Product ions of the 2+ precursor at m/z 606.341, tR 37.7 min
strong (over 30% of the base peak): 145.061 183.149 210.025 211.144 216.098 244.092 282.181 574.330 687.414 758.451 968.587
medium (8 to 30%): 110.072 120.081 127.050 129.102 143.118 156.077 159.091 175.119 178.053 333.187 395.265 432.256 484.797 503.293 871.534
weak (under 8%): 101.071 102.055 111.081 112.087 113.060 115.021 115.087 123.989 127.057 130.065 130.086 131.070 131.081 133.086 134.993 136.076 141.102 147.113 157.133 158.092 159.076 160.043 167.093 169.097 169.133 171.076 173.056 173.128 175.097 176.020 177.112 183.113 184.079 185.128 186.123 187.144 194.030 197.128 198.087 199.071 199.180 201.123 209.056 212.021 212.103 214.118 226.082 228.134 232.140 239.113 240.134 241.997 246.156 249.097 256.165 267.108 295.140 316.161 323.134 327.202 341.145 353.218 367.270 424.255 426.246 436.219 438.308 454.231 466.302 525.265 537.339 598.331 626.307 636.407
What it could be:
1. (cam)-DAPLALAAVTGR (favoured, 65%)
2. D(cam)APLALAAVTGR (outside chance, 20%)
The site of the modification is ambiguous.
Marked peaks, assuming the first: 216.098 = a2, 968.587 = y10, 758.451 = y8, 183.149 = PL-CO internal, 574.330 = y6, 282.181 = APL internal, 211.144 = PL internal, 687.414 = y7, 244.092 = b2, 145.061 = a1, 503.293 = y5, 871.534 = y9, 432.256 = y4, 175.119 = y1, 395.265 = PLAL internal, 484.797 = y10++, 333.187 = y3, 173.056 = b1, 341.145 = b3, 466.302 = PLALA internal, 232.140 = y2, 525.265 = b5, 537.339 = PLALAA internal, 454.231 = b4, 158.092 = y1-NH3, 316.161 = y3-NH3, 201.123 = VT internal, 323.134 = b3-H2O, 141.102 = AP-CO internal, 185.128 = LA internal, 183.113 = VT-H2O internal, 327.202 = ALAA internal, 436.219 = b4-H2O, 353.218 = APLA internal, 169.097 = AP internal, 256.165 = ALA internal, 131.081 = TG-CO internal, 173.128 = VT-CO internal, 157.133 = LA-CO internal, 112.087 = imm(R-NH3), 226.082 = b2-H2O, 159.076 = TG internal

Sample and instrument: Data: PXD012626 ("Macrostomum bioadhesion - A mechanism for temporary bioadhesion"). The sample was obtained from Macrostomum lignano. Sample conditions: strain: DV1; material: adhesive footprints. Protease: trypsin. Spectra were acquired by HCD fragmentation; the instrument was Q Exactive.